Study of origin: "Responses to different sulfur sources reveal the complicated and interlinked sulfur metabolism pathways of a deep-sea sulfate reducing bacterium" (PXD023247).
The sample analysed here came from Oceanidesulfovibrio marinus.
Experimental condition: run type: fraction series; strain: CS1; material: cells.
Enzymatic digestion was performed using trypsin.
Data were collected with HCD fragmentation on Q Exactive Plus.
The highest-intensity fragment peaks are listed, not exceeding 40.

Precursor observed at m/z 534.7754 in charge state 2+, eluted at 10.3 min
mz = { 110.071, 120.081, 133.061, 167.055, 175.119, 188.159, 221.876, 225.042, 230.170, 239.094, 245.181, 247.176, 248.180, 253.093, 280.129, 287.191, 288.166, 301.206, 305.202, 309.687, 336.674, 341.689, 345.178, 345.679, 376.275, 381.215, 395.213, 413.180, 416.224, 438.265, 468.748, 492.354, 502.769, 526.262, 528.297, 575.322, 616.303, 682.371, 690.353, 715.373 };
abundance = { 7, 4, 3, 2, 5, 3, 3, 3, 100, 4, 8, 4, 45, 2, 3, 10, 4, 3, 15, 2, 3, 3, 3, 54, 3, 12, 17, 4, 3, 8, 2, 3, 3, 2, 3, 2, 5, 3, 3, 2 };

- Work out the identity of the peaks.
  Imm-H (110.071) | Imm-F (120.081) | y1 (133.061) | tag ion (230.170) | y2 (280.129) | b1 (301.206) | b4-H2O^2 (336.674) | b4^2 (345.679) | b5^2 (395.213) | b2 (438.265) | b6^2 (468.748) | p-NH3^2 (526.262) | b3 (575.322) | b4 (690.353)

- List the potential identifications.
  (+229.16)-AHHDVFN [98%]

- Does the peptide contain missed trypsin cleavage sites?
  No site was missed.

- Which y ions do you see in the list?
  y1 and y2.